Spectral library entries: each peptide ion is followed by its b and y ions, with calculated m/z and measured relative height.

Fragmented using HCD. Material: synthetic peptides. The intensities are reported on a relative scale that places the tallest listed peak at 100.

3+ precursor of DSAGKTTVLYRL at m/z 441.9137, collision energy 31
[
132.102 ... 4 y1
203.066 ... 18 b2
282.679 ... 5 y4++
288.203 ... 6 y2
433.261 ... 4 y7++
451.266 ... 89 y3
525.819 ... 4 y9++
560.267 ... 6 b6
561.338 ... 8 y10++
564.350 ... 100 y4
661.315 ... 14 b7
663.419 ... 23 y5
760.384 ... 4 b8
764.466 ... 25 y6
865.514 ... 45 y7
]

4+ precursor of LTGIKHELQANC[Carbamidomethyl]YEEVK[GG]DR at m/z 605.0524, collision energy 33
[
175.119 ... 24 y1
215.139 ... 20 b2
272.160 ... 3 b3
290.146 ... 19 y2
316.180 ... 7 y4++
385.245 ... 3 b4
390.224 ... 5 b7++
402.559 ... 12 b11+++
446.766 ... 4 b8++
455.903 ... 5 b12+++
510.795 ... 10 b9++
526.754 ... 2 y7++
532.284 ... 86 y3
546.314 ... 20 b10++
603.336 ... 48 b11++
606.769 ... 4 y8++
631.352 ... 72 y4
650.398 ... 3 b6
683.351 ... 49 b12++
735.024 ... 3 y17+++
760.395 ... 100 y5
763.339 ... 3 y11++
764.882 ... 10 b13++
768.706 ... 4 y18+++
779.441 ... 12 b7
889.437 ... 89 y6
892.525 ... 7 b8
893.925 ... 5 b15++
952.931 ... 2 y14++
1020.584 ... 5 b9
1052.501 ... 24 y7
1091.621 ... 3 b10
1205.664 ... 5 b11
1212.531 ... 7 y8
1326.574 ... 5 y9
1397.611 ... 3 y10
]

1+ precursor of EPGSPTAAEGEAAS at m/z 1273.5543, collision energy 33
[
227.103 ... 25 b2
284.124 ... 15 b3
371.156 ... 30 b4
434.188 ... 20 y5
468.209 ... 15 b5
563.231 ... 15 y6
569.257 ... 25 b6
634.268 ... 15 y7
640.294 ... 60 b7
705.305 ... 15 y8
711.331 ... 100 b8
840.373 ... 45 b9
897.395 ... 35 b10
903.405 ... 75 y10
990.437 ... 15 y11
1026.438 ... 30 b11
1097.475 ... 30 b12
1144.512 ... 15 y13
]

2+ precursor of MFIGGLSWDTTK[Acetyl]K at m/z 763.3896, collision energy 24
[
147.113 ... 4 y1
279.116 ... 74 b2
317.218 ... 5 y2
392.200 ... 16 b3
418.266 ... 4 y3
449.222 ... 6 b4
506.243 ... 10 b5
519.314 ... 9 y4
539.282 ... 2 y9++
567.793 ... 4 y10++
619.327 ... 10 b6
624.335 ... 50 y11++
634.341 ... 12 y5
697.869 ... 10 y12++
706.359 ... 4 b7
820.420 ... 20 y6
907.452 ... 54 y7
1007.466 ... 2 b9
1020.536 ... 12 y8
1077.557 ... 27 y9
1134.579 ... 100 y10
1247.663 ... 44 y11
1394.731 ... 3 y12
]

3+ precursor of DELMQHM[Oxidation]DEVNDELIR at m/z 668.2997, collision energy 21
[
175.119 ... 20 y1
245.077 ... 58 b2
358.161 ... 35 b3
380.203 ... 16 y6++
401.287 ... 8 y3
508.694 ... 13 b8++
530.330 ... 12 y4
573.216 ... 48 b9++
622.750 ... 72 b10++
645.357 ... 26 y5
693.820 ... 17 y11++
757.849 ... 28 y12++
759.400 ... 74 y6
823.369 ... 82 y13++
858.468 ... 23 y7
879.911 ... 100 y14++
1145.424 ... 29 b9
]

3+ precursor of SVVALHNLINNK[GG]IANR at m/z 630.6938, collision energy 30
[
175.119 ... 15 y1
187.108 ... 70 b2
286.176 ... 25 b3
289.162 ... 17 y2
357.213 ... 12 b4
358.214 ... 12 y5++
360.199 ... 72 y3
361.203 ... 12 b7++
415.236 ... 11 y6++
417.745 ... 4 b8++
472.257 ... 18 y7++
473.283 ... 100 y4
474.287 ... 22 b9++
607.356 ... 7 b6
642.363 ... 4 y10++
709.399 ... 11 b12++
710.892 ... 57 y11++
715.421 ... 22 y5
721.399 ... 21 b7
767.434 ... 25 y12++
802.953 ... 45 y13++
829.464 ... 28 y6
834.483 ... 45 b8
852.487 ... 100 y14++
943.507 ... 56 y7
947.567 ... 22 b9
1056.591 ... 13 y8
1061.610 ... 9 b10
1169.675 ... 5 y9
1175.653 ... 7 b11
1283.718 ... 11 y10
]

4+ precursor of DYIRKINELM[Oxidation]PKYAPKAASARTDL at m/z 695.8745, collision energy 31
[
132.102 ... 1 y1
279.098 ... 3 b2
496.944 ... 2 y14+++
504.278 ... 1 y4
515.288 ... 4 y10++
550.807 ... 2 y11++
575.315 ... 4 y5
583.650 ... 2 y16+++
584.643 ... 1 b14+++
616.994 ... 3 b15+++
632.338 ... 2 y12++
646.837 ... 4 b10++
659.692 ... 6 b16+++
662.347 ... 17 y6
676.378 ... 3 b5
683.371 ... 7 b17+++
696.386 ... 100 y13++
707.050 ... 3 b18+++
733.384 ... 18 y7
744.912 ... 13 y14++
789.462 ... 1 b6
804.421 ... 22 y8
818.430 ... 4 y15++
840.943 ... 1 b13++
845.456 ... 2 b22+++
876.461 ... 7 b14++
932.516 ... 3 y9
1029.569 ... 4 y10
1032.547 ... 3 b8
1100.606 ... 1 y11
1145.631 ... 1 b9
1263.669 ... 2 y12
1292.667 ... 1 b10
]

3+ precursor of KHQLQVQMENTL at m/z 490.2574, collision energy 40
[
132.102 ... 100 y1
233.150 ... 20 y2
254.156 ... 5 b4++
266.161 ... 18 b2
318.185 ... 9 b5++
367.719 ... 14 b6++
394.220 ... 21 b3
431.748 ... 21 b7++
497.269 ... 9 b8++
507.304 ... 5 b4
635.362 ... 20 b5
734.431 ... 16 b6
862.489 ... 12 b7
]

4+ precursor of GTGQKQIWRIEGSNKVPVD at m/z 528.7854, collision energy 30
[
134.045 ... 100 y1
159.076 ... 18 b2
233.113 ... 7 y2
330.166 ... 52 y3
344.156 ... 4 b4
429.234 ... 6 y4
472.251 ... 4 b5
528.291 ... 8 b9++
557.329 ... 6 y5
561.969 ... 3 b15+++
584.833 ... 5 b10++
590.328 ... 7 y15+++
594.992 ... 85 b16+++
600.310 ... 14 b6
607.330 ... 3 y11++
627.343 ... 75 b17+++
649.354 ... 14 b11++
652.022 ... 31 y17+++
660.366 ... 26 b18+++
671.372 ... 5 y6
677.865 ... 10 b12++
700.370 ... 16 y12++
713.394 ... 6 b7
721.381 ... 8 b13++
756.912 ... 6 y13++
778.402 ... 18 b14++
820.941 ... 2 y14++
842.450 ... 30 b15++
891.984 ... 14 b16++
]

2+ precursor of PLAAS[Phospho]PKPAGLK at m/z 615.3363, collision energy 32
[
147.113 ... 58 y1
211.144 ... 93 b2
260.197 ... 12 y2
282.181 ... 61 b3
317.218 ... 14 y3
353.218 ... 22 b4
485.308 ... 69 y5
510.268 ... 35 y10++
710.456 ... 100 y7
745.364 ... 7 b7
877.454 ... 19 y8
948.491 ... 19 y9
970.476 ... 11 b10
1019.529 ... 44 y10
1083.560 ... 15 b11
]

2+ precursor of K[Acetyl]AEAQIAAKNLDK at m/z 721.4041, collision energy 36
[
147.113 ... 17 y1
242.150 ... 100 b2
262.140 ... 24 y2
371.193 ... 87 b3
375.224 ... 14 y3
442.230 ... 30 b4
489.267 ... 40 y4
536.311 ... 2 y10++
570.288 ... 16 b5
600.833 ... 2 y11++
617.362 ... 31 y5
636.351 ... 3 y12++
683.372 ... 8 b6
688.399 ... 36 y6
754.409 ... 3 b7
759.436 ... 66 y7
825.446 ... 2 b8
872.520 ... 46 y8
1000.579 ... 19 y9
1067.584 ... 2 b10
1071.616 ... 39 y10
1180.668 ... 2 b11
1200.658 ... 35 y11
1271.695 ... 16 y12
]

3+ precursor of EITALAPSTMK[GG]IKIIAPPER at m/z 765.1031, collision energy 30
[
175.119 ... 5 y1
243.134 ... 9 b2
344.182 ... 5 b3
401.214 ... 1 y3
415.219 ... 11 b4
498.267 ... 17 y4
528.303 ... 5 b5
569.304 ... 13 y5
599.340 ... 2 b6
639.898 ... 3 y10++
682.388 ... 10 y6
705.419 ... 3 y11++
755.942 ... 5 y12++
795.472 ... 8 y7
799.458 ... 6 y13++
847.985 ... 100 y14++
883.503 ... 53 y15++
923.567 ... 8 y8
940.045 ... 16 y16++
975.564 ... 9 y17++
1026.088 ... 11 y18++
1036.651 ... 5 y9
1278.789 ... 2 y10
1409.830 ... 1 y11
1694.962 ... 1 y14
]

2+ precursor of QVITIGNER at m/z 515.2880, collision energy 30
[
175.119 ... 11 y1
228.134 ... 31 b2
294.659 ... 2 y5++
304.162 ... 2 y2
341.218 ... 7 b3
345.182 ... 5 y6++
401.725 ... 3 y7++
418.204 ... 4 y3
442.266 ... 2 b4
475.226 ... 89 y4
588.310 ... 43 y5
689.358 ... 92 y6
802.442 ... 100 y7
901.510 ... 4 y8
]

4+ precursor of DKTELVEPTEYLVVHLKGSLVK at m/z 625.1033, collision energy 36
[
147.113 ... 100 y1
173.092 ... 3 b3++
211.143 ... 10 y6+++
244.129 ... 43 b2
246.181 ... 29 y2
345.177 ... 8 b3
359.265 ... 5 y3
372.753 ... 4 y7++
408.211 ... 4 b7++
441.282 ... 50 y8++
446.297 ... 2 y4
452.618 ... 3 y12+++
456.737 ... 6 b8++
474.219 ... 21 b4
490.816 ... 42 y9++
503.319 ... 33 y5
507.261 ... 11 b9++
540.350 ... 63 y10++
561.666 ... 90 y15+++
587.304 ... 43 b5
596.892 ... 63 y11++
631.414 ... 32 y6
678.424 ... 77 y12++
686.372 ... 6 b6
742.945 ... 52 y13++
744.498 ... 28 y7
793.469 ... 52 y14++
815.415 ... 77 b7
841.996 ... 48 y15++
881.557 ... 36 y8
980.625 ... 28 y9
1079.693 ... 12 y10
1142.558 ... 6 b10
1192.778 ... 4 y11
]